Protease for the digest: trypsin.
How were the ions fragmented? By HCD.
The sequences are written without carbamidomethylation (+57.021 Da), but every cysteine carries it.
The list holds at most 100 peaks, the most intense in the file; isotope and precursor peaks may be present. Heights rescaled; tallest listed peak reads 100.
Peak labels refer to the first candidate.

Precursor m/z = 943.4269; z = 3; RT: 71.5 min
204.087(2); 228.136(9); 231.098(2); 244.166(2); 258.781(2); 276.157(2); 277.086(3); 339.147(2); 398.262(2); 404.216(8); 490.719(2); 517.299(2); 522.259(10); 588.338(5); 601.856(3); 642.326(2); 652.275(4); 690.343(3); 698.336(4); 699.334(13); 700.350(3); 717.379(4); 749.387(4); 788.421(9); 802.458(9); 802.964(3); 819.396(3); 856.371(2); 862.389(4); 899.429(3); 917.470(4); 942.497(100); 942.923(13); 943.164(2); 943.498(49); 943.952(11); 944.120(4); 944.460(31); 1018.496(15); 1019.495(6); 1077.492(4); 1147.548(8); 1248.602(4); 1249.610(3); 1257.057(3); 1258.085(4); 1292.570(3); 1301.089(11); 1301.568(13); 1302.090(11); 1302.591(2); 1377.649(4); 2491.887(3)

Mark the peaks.
| m/z | ion |
|---|---|
| 276.157 | y2+ |
| 404.216 | y3+ |
| 517.299 | y4+ |
| 588.338 | y5+ |
| 717.379 | y6+ |
| 788.421 | y7+ |
| 1018.496 | y9+ |
| 1147.548 | y10+ |
| 1248.602 | y11+ |
| 1377.649 | y12+ |
| 1301.089 | y23++ |
| 228.136 | b2+ |
| 749.387 | b7+ |
| 917.470 | b9+ |
| 700.350 | y6-NH3+ |
| 1292.570 | y23-NH3++ |
| 231.098 | internal-ET |
| 277.086 | internal-EM[Oxidation] |
| 522.259 | internal-PPPET |
| 1019.495 | y9+ iso1 |
| 1249.610 | y11+ iso1 |

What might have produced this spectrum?
VQPPPETPAEEEM[Oxidation]ETETEAEALQEK
Assignment confidence: confident, 99%